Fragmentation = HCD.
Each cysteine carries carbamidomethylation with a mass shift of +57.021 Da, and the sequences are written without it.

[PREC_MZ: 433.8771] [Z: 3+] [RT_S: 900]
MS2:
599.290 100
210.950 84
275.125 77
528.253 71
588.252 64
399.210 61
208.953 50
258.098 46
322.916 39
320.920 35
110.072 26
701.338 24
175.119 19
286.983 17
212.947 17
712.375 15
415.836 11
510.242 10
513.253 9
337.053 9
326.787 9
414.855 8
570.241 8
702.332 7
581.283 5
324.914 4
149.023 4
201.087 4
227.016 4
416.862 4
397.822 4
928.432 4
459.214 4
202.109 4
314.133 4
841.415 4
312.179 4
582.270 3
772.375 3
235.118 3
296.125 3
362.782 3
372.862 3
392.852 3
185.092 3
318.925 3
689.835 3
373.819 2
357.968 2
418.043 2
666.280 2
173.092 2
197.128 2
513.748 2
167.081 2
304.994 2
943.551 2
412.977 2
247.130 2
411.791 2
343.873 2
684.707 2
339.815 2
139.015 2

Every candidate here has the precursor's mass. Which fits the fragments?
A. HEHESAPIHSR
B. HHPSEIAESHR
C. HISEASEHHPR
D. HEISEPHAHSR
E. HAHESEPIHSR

The answer is HHPSEIAESHR, option B. In terms of matched b and y ions, the counts are 2 for A, 13 for B, 1 for C, 2 for D and 2 for E.

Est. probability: 0.99
Identified fragments: [(599.290, "y5"), (275.125, "b2"), (528.253, "y4"), (588.252, "b5"), (399.210, "y3"), (110.072, "Imm-H"), (701.338, "b6"), (175.119, "y1"), (712.375, "y6"), (510.242, "y4-H2O"), (513.253, "y9^2"), (570.241, "b5-H2O"), (581.283, "y5-H2O"), (201.087, "AE internal"), (459.214, "b4"), (314.133, "PSE internal"), (841.415, "y7"), (312.179, "y2"), (772.375, "b7"), (235.118, "HP internal"), (296.125, "PSE-H2O internal"), (185.092, "PS internal"), (173.092, "AE-CO internal"), (167.081, "PS-H2O internal"), (247.130, "a2")]